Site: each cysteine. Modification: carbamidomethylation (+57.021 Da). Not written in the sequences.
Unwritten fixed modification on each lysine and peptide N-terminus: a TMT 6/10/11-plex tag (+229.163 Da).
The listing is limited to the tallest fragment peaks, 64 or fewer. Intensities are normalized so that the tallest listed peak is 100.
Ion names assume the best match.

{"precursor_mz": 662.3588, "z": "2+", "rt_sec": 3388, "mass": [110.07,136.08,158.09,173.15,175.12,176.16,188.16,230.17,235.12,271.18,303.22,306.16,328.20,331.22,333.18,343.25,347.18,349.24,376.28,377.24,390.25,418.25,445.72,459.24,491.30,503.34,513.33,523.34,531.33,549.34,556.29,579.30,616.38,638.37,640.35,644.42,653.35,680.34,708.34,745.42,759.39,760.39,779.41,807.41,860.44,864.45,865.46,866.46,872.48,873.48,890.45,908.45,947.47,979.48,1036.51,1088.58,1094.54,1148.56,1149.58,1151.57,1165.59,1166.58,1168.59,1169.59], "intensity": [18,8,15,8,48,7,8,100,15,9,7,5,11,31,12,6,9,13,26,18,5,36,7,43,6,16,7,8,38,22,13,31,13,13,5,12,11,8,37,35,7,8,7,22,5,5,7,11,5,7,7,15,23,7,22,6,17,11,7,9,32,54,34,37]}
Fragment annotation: 175.12: y(1) +R; 616.38: y(6); 745.42: y(7) +E; 860.44: y(8) +D; 947.47: y(9) +S; 377.24: b(1) +F; 579.30: b(3) +SD; 708.34: b(4) +E; 807.41: b(5) +V; 908.45: b(6) +T; 979.48: b(7) +A; 1036.51: b(8) +G; 1149.58: b(9) +L; 158.09: y(1)-NH3; 271.18: y(2)-NH3; 328.20: y(3)-NH3; 890.45: b(6)-H2O; 349.24: a(1); 680.34: a(4); 779.41: a(5); 653.35: precursor-H2O 2+; 230.17: tag ion
Matches: {"FSDEVTAGLR": 0.99}
Modified residues: only the fixed ones | Formula: C55[13C]4H95N14[15N]O19 | Calculated monoisotopic mass: 1322.7033 Da | Mass error: -0.2 ppm | Bond coverage: 9 of 9 | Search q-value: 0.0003 | Measured neutral mass: 1322.703 Da

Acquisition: The study's record names Homo sapiens and Mus musculus. The sample: method: TMT isobaric labelling, high pH reversed-phase fractionation, nanoLC-MS/MS DDA; fraction: fraction 10. The digesting enzyme was trypsin. Fragmentation technique: HCD.